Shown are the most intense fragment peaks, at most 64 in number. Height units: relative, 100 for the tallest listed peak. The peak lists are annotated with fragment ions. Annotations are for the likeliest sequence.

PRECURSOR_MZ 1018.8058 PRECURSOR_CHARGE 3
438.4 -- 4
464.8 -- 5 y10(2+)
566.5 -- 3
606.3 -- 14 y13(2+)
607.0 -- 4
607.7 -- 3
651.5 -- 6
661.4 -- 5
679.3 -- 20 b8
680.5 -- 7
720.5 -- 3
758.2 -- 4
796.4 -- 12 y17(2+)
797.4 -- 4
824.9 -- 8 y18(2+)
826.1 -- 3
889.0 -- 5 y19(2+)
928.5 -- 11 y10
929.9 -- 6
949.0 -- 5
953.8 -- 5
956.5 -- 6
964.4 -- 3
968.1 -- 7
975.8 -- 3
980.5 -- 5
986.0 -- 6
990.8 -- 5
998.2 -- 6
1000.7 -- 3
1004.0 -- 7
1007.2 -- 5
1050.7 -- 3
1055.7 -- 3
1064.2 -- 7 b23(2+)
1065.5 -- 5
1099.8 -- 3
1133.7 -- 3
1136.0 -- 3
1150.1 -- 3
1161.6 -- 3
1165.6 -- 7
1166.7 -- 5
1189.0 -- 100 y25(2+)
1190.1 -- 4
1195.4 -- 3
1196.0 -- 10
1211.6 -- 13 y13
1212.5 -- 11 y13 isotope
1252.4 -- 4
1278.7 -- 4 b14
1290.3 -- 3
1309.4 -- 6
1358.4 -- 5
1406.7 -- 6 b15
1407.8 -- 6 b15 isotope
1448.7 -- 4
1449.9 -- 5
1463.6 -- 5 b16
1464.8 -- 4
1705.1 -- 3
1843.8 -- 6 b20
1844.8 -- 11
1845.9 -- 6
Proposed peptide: GLP[Oxidation]GPP[Oxidation]GAP[Oxidation]GPQGFQGPPGEPGEP[Oxidation]GGSGPMGPR (confidence 0.35); something else (confidence 0.65)
Neutral mass: 3053.396 Da

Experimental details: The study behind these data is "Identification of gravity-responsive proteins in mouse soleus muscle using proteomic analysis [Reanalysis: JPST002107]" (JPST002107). The sample is from Mus musculus. Conditions of this sample: strain: C57BL/6J; material: soleus muscle; treatment: hypergravity. The proteins underwent trypsin digestion. Instrument used: LTQ Orbitrap Elite. Fragment masses are of low resolution, good to about 0.5 m/z.